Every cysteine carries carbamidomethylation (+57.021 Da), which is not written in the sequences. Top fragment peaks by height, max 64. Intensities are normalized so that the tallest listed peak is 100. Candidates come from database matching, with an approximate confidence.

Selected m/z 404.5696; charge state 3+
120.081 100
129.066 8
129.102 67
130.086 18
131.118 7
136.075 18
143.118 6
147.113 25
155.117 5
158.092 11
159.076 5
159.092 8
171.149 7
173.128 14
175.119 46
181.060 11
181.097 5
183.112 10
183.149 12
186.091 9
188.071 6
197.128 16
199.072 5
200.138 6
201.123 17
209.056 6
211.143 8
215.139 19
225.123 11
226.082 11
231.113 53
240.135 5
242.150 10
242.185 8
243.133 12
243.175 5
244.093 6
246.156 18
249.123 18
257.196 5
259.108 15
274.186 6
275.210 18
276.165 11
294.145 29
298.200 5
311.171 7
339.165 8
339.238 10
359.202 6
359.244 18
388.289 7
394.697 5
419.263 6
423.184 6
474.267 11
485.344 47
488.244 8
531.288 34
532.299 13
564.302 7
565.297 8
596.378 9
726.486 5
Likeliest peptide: ENLELQPLKK
Posterior probability: 99%
Molecular formula: C54H94N14O17
Error: -4.3 ppm
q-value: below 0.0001
Protein match: Cancer-associated gene 1 protein homolog (Cage1, Q5IR70)
Position in protein: 609-618
Observed mass: 1210.687 Da
Fragment ions: 147.113 is y1 +K; 275.210 is y2 +K; 388.289 is y3 +L; 485.344 is y4 +P; 243.175 is y4(2+); 726.486 is y6 +LQ; 244.093 is b2 +EN; 129.102 is y1-H2O; 130.086 is y1-NH3; 257.196 is y2-H2O; 596.378 is y5-NH3; 419.263 is y7-H2O(2+); 226.082 is b2-H2O; 339.165 is b3-H2O

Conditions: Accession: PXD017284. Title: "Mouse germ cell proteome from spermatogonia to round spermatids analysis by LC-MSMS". Species of origin: Mus musculus. The sample: material: male germ cells; time: round spermatids; fraction: fraction 1. The proteins underwent trypsin digestion. Fragmentation was carried out by HCD, with Q Exactive HF as the instrument.